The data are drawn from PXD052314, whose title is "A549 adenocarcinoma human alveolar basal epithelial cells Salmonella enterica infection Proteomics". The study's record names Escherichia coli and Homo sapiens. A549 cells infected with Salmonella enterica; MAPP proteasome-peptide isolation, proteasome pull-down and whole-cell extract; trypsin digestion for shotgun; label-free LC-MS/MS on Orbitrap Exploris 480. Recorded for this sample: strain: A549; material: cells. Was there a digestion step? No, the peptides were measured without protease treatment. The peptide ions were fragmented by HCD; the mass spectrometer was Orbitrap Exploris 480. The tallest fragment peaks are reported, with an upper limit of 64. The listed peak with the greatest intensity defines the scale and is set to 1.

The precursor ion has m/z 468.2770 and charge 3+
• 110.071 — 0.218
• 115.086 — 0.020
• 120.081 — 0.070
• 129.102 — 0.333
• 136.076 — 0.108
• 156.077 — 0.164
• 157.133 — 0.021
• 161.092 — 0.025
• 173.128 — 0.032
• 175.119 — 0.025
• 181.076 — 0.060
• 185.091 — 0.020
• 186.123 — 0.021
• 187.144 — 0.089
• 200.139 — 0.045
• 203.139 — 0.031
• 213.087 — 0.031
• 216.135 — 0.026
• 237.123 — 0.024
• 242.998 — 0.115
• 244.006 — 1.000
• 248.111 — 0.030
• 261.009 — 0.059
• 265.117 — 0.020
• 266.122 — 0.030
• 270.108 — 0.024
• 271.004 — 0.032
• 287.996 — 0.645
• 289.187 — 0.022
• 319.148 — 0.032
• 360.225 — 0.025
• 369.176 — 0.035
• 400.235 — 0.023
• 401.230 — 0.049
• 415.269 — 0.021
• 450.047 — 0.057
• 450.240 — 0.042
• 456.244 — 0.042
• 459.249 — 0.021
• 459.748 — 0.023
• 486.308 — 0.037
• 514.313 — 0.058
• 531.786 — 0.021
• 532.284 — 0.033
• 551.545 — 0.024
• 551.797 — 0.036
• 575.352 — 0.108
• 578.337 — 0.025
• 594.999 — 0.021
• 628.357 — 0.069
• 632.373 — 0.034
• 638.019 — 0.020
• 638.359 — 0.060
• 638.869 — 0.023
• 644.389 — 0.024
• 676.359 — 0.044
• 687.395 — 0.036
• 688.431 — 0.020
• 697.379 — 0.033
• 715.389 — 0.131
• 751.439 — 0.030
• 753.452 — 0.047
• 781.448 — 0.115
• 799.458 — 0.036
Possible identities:
1. RPFLNSISKAKAA, probability 90%
Modified residues: none
Calculated monoisotopic mass: 1401.8092 Da
Explained intensity: 14%
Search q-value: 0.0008
From protein: 26S proteasome non-ATPase regulatory subunit 11 (PSMD11, O00231)
Location: 74-86
Taxon: Homo sapiens
Measured neutral mass: 1401.809 Da
Assignments: 120.081 [immonium F] | 161.092 [y2] | 289.187 [y3] | 360.225 [y4] | 401.230 [b3] | 514.313 [b4] | 575.352 [y6] | 628.357 [b5] | 687.395 [a6] | 688.431 [y7] | 697.379 [b6-H2O] | 715.389 [b6]